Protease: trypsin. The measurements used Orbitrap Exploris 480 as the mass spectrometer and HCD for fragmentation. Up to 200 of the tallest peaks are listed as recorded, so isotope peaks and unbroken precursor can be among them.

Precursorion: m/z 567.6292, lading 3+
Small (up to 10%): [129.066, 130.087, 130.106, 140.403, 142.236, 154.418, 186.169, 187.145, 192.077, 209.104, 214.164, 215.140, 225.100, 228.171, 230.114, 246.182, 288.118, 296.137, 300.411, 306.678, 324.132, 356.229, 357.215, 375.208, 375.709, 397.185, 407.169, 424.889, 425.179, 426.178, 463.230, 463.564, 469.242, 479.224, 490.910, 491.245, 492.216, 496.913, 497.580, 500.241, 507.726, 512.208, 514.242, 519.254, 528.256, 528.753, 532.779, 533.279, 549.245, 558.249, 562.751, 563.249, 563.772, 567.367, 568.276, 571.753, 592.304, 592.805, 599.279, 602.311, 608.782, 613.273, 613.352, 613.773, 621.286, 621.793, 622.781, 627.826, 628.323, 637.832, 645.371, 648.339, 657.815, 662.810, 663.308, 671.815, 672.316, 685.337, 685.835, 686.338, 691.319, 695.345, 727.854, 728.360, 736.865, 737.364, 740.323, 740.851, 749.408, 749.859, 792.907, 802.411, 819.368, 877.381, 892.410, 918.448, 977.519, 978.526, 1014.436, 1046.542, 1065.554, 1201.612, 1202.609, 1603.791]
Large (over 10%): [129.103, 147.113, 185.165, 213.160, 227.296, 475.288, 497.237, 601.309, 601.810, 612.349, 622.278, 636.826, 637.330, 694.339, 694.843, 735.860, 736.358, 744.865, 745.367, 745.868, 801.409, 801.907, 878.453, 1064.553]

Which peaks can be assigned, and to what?
147.11 y_1; 246.18 y_2; 475.29 y_4; 612.35 y_5; 306.68 y_5++; 749.41 y_6; 375.21 y_6++; 878.45 y_7; 977.52 y_8; 1064.55 y_9; 532.78 y_9++; 1201.61 y_10; 601.31 y_10++; 636.83 y_11++; 694.34 y_12++; 463.23 y_12+++; 744.87 y_13++; 496.91 y_13+++; 801.41 y_14++; 213.16 b_2; 129.10 y_1-H2O; 130.09 y_1-NH3; 228.17 y_2-H2O; 356.23 y_3-H2O; 357.22 y_3-NH3; 1046.54 y_9-H2O; 592.30 y_10-H2O++; 627.83 y_11-H2O++; 685.34 y_12-H2O++; 685.84 y_12-NH3++; 735.86 y_13-H2O++; 185.17 a_2; 187.15 int. LT-CO; 209.10 int. AH; 215.14 int. LT; 225.10 int. HS; 230.11 int. TQ; 288.12 int. TN[+0.9840]A; 296.14 int. AHS; 324.13 int. N[+0.9840]AH; 425.18 int. TN[+0.9840]AH; 130.11 y_1-H2O M+1; 186.17 a_2 M+1; 214.16 b_2 M+1; 375.71 y_6++ M+1; 463.56 y_12+++ M+1; 533.28 y_9++ M+1; 592.81 y_10-H2O++ M+1; 601.81 y_10++ M+1; 602.31 y_10++ M+2; 613.35 y_5 M+1; 628.32 y_11-H2O++ M+1; 637.33 y_11++ M+1; 637.83 y_11++ M+2; 686.34 y_12-NH3++ M+1; 694.84 y_12++ M+1; 695.35 y_12++ M+2; 736.36 y_13-H2O++ M+1; 736.87 y_13-H2O++ M+2; 737.36 y_13-H2O++ M+3; 745.37 y_13++ M+1; 745.87 y_13++ M+2; 801.91 y_14++ M+1; 802.41 y_14++ M+2; 978.53 y_8 M+1; 1065.55 y_9 M+1; 1202.61 y_10 M+1

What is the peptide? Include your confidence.
VLTN[+0.9840]AHSVEHHTQVK (99%)